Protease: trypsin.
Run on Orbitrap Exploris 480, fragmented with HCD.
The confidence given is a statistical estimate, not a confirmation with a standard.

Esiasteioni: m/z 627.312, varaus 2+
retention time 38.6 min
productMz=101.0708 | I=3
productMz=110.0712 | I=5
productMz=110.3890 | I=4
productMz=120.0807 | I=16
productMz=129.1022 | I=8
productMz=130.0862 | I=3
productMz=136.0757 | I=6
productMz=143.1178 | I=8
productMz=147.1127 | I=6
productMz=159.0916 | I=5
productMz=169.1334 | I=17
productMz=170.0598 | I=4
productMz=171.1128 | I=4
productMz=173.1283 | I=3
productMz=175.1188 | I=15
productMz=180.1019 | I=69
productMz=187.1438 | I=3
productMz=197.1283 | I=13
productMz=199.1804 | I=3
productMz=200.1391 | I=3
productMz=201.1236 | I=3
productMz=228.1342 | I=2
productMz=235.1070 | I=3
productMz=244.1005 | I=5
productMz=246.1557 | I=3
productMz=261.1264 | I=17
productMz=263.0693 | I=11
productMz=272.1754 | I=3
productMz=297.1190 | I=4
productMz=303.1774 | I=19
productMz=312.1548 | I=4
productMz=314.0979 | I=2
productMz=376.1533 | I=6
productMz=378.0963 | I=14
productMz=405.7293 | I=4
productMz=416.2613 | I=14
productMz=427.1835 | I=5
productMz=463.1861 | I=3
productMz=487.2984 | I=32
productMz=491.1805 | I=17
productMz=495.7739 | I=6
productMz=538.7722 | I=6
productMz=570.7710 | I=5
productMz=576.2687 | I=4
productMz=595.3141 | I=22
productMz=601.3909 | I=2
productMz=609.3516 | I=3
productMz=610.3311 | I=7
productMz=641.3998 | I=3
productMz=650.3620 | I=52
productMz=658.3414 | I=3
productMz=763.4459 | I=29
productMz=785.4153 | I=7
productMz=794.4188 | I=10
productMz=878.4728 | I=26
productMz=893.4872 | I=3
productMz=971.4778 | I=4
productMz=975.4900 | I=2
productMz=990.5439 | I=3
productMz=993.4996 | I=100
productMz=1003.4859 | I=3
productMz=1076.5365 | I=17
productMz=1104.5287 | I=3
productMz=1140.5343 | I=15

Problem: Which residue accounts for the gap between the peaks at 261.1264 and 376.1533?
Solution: The separation is 115.0269, consistent with aspartate (D) at residue mass 115.0269.

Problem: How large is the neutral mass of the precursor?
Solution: The m/z less the proton mass (1.00728), all multiplied by 2, is 1252.609 Da.

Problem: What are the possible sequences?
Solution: IM[Oxidation]DDLYALGAR
Confidence: almost certain

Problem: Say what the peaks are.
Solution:
- 993.50: y9
- 650.36: y6
- 487.30: y5
- 763.45: y7
- 878.47: y8
- 595.31: prec-CH4SO++
- 303.18: y3
- 261.13: b2
- 1076.54: y10-CH4SO
- 491.18: b4
- 1140.53: y10
- 175.12: y1
- 416.26: y4
- 378.10: internal-M[Oxidation]DD
- 197.13: b2-CH4SO
- 263.07: internal-M[Oxidation]D
- 143.12: internal-LG-CO
- 136.08: imm(Y)
- 538.77: y10-CH4SO++
- 376.15: b3
- 570.77: y10++
- 427.18: b4-CH4SO
- 171.11: internal-LG
- 312.15: b3-CH4SO
- 463.19: a4
- 235.11: internal-YA
- 246.16: y2
- 975.49: y9-H2O

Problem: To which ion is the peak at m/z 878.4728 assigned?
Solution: You are looking at y8 at m/z 878.4728, which corresponds to the last 8 residues (DLYALGAR), charge 1+.

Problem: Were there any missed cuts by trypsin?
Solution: Zero missed sites.

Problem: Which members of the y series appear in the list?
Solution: y1, y2, y3, y4, y5, y6, y7, y8, y9 and y10.

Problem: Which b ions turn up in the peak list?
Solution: b2, b3 and b4.